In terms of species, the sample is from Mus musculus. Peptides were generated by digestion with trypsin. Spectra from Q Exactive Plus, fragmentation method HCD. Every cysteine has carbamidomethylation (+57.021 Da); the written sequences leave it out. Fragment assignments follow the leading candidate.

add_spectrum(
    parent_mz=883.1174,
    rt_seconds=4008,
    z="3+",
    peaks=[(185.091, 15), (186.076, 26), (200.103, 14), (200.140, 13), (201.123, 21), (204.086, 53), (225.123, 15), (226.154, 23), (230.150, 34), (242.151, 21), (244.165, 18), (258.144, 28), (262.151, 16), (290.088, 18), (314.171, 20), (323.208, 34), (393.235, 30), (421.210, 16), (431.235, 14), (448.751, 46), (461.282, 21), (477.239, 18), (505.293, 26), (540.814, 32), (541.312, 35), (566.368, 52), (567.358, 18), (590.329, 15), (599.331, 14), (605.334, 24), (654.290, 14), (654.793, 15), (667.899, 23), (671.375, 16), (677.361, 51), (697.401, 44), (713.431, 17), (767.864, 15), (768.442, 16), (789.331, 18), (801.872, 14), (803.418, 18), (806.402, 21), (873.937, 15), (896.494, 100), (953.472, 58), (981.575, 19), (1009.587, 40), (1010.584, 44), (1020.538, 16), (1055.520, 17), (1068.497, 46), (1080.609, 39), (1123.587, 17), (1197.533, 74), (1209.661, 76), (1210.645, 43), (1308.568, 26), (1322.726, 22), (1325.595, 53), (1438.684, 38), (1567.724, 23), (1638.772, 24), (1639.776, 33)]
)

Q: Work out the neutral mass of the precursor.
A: It comes to 2646.330 Da, via (m/z − 1.00728) × 3.

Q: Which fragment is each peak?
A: {"262.151": "y(2)", "461.282": "y(4)", "590.329": "y(5)", "677.361": "y(6)", "806.402": "y(7)", "953.472": "y(8)", "477.239": "y(8)²⁺", "1068.497": "y(9)", "1197.533": "y(10)", "1325.595": "y(11)", "1438.684": "y(12)", "1567.724": "y(13)", "1638.772": "y(14)", "697.401": "b(6)", "768.442": "b(7)", "896.494": "b(8)", "448.751": "b(8)²⁺", "1009.587": "b(9)", "505.293": "b(9)²⁺", "1080.609": "b(10)", "540.814": "b(10)²⁺", "1209.661": "b(11)", "605.334": "b(11)²⁺", "1322.726": "b(12)", "1308.568": "y(11)-NH3", "654.290": "y(11)-H2O²⁺", "654.793": "y(11)-NH3²⁺", "200.103": "int(QA)", "200.140": "int(KA)", "230.150": "int(EK-CO)", "242.151": "int(LQ)", "258.144": "int(EK)", "314.171": "int(IAE)", "541.312": "b(10)²⁺ 13C", "1010.584": "b(9) 13C", "1639.776": "y(14) 13C"}

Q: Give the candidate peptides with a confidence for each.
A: VARELQAQIAELQEDFESEKASR
Certainty: 99%